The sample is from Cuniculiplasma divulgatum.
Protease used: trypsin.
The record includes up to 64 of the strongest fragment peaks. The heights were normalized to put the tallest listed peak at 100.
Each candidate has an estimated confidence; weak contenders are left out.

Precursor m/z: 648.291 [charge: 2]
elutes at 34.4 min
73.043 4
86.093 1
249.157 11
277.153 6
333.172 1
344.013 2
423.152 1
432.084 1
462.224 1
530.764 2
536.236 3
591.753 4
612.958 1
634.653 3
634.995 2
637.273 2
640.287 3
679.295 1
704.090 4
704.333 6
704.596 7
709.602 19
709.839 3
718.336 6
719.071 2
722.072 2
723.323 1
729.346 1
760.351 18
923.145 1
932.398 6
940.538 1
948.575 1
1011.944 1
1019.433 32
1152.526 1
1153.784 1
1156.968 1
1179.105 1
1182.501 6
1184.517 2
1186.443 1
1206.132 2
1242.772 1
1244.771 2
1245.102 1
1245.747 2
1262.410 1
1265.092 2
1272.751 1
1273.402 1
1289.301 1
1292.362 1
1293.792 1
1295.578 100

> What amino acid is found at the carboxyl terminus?
Lysine, K.

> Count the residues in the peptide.
Length: 12 residues.

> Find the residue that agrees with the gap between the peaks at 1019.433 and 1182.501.
Gap: 163.068 | Match: tyrosine (Y) | Residue mass: 163.063

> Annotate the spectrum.
333.172: y3, 462.224: y4, 760.351: y7, 932.398: y9, 1019.433: y10, 1182.501: y11, 591.753: y11^2, 277.153: b2, 536.236: b5, 249.157: a2, 1295.578: p, 423.152: int. YSGD

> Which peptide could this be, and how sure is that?
IYSGDPSNEGEK
Est. probability: 0.99

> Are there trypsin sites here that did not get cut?
It has none.

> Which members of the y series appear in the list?
y3, y4, y7, y9, y10 and y11.